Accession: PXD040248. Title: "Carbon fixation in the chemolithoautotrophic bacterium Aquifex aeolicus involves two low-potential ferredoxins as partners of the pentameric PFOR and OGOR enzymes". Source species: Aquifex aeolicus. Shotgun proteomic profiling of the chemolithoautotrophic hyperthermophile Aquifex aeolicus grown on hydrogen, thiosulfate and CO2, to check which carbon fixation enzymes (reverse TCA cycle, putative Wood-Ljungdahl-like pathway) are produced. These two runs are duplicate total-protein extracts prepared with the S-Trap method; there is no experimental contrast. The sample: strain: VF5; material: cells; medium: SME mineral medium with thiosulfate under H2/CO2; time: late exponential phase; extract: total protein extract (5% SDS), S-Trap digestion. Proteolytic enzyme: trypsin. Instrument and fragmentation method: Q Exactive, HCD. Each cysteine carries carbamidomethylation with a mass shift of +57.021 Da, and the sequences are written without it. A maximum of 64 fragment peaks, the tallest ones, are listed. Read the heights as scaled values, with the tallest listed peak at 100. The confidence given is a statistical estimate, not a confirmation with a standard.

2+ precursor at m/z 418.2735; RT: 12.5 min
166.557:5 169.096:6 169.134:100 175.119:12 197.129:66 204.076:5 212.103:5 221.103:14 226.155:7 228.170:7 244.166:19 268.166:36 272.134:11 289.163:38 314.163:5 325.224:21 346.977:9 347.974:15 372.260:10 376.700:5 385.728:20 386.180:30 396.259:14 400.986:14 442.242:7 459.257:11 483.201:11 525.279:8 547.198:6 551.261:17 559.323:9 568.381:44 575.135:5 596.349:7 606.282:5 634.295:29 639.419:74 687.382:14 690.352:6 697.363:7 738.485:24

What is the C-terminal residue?
Lysine, written K.

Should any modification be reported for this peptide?
None.

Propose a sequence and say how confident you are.
PVAPVKPK
Estimated confidence: very strong

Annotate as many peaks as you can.
internal AP (169.096) | a2 (169.134) | b2 (197.129) | y2-H2O (226.155) | internal VK (228.170) | y2 (244.166) | b3 (268.166) | internal PVK (325.224) | y3 (372.260) | internal APVK (396.259) | y5 (568.381) | y6 (639.419) | y7 (738.485)